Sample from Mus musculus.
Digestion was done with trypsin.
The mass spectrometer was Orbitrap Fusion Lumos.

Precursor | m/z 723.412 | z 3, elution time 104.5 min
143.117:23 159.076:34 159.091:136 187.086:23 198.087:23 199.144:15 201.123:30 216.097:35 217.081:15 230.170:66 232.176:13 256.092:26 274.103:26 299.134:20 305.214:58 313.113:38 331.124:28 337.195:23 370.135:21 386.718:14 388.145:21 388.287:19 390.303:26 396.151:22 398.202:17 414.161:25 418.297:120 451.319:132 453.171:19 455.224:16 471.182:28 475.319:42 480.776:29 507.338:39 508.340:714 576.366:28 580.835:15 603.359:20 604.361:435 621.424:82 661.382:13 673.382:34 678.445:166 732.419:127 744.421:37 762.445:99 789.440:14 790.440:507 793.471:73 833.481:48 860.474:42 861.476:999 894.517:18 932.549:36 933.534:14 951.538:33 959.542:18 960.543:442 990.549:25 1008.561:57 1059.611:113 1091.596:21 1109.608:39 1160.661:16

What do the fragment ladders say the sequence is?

Precursor m/z 723.412 at 3+ works out to 2167.214 Da neutral mass.

With water plus a proton (19.018) as the starting point, the y ladder from the C-terminus reads:
y1 451.319: +432.301 = K(+304.21)
y2 508.340: +57.021 = G
y3 621.424: +113.084 = L/I
y4 678.445: +57.021 = G
y5 793.471: +115.026 = D
y6 894.517: +101.046 = T
y7 951.538: +57.021 = G
y8 1008.561: +57.023 = G
y9 1109.608: +101.047 = T
Difference between MH+ and the last y ion: 1058.61 = a gap that this step does not resolve

b ions in order from the N-terminus, measured from a proton (1.007):
b1 418.297: +417.290 = L/I with the terminal +304.21
b2 475.319: +57.022 = G
b3 604.361: +129.042 = E
b4 790.440: +186.079 = W
b5 861.476: +71.036 = A
b6 960.543: +99.067 = V
b7 1059.611: +99.068 = V
b8 1160.661: +101.050 = T

[TMTpro]-LGEWAVVTGGTDGIGK[TMTpro] matches; calculated mass 2167.213 Da. Note that the steps do not separate L from I.

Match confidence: 0.99
Matched peaks: 451.319 (y1); 508.340 (y2); 621.424 (y3); 678.445 (y4); 793.471 (y5); 894.517 (y6); 951.538 (y7); 1008.561 (y8); 1109.608 (y9); 418.297 (b1); 475.319 (b2); 604.361 (b3); 790.440 (b4); 861.476 (b5); 960.543 (b6); 1059.611 (b7); 1160.661 (b8); 933.534 (y7-18); 990.549 (y8-18); 1091.596 (y9-18); 390.303 (a1); 576.366 (a3); 762.445 (a4); 833.481 (a5); 932.549 (a6); 159.076 (int TG); 198.087 (int TGG-18); 199.144 (int VV); 201.123 (int VT); 216.097 (int TGG); 217.081 (int TD); 256.092 (int GTD-18); 274.103 (int GTD); 331.124 (int GGTD); 159.091 (imm. W); 305.214 (intact tag)